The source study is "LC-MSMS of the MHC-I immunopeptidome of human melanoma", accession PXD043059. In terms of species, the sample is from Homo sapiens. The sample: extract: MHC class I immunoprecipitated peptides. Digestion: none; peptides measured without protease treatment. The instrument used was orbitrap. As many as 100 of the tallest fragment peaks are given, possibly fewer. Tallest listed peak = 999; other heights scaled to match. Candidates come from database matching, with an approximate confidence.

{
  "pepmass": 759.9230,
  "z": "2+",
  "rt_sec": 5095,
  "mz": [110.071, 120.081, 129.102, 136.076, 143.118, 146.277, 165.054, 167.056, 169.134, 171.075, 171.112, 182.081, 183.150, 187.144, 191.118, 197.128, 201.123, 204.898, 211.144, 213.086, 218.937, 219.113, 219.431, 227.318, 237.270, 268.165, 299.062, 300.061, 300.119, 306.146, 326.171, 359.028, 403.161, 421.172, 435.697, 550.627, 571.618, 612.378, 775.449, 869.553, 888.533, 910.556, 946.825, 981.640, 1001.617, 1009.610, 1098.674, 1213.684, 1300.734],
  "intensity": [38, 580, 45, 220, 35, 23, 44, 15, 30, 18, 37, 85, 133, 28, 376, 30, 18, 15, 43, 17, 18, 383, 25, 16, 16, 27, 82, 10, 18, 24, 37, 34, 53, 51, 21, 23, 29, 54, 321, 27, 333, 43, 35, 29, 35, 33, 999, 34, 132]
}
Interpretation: FASDPILYRPVAVA (prob. 99%)
Mods: none
Chemical formula: C72H111N17O19
Precursor error: +4.8 ppm
Explained intensity: 83%
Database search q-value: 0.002
Protein: Pyruvate kinase PKM (PKM, P14618)
Position in protein: 98-111
Taxon: Homo sapiens
Precursor neutral mass: 1517.831 Da
Matched peaks:
ion	m/z
F immonium	120.08
Y immonium	136.08
int. PV-CO	169.13
y2-H2O+	171.11
int. PI-CO	183.15
a2+	191.12
int. PV	197.13
int. PI	211.14
int. DP	213.09
b2+	219.11
int. PVA	268.17
int. SDP	300.12
b3+	306.15
int. DPI	326.17
b4-H2O+	403.16
b4+	421.17
y6+	612.38
y7+	775.45
y8+	888.53
y9+	1001.62
y10+	1098.67
y11+	1213.68
y12+	1300.73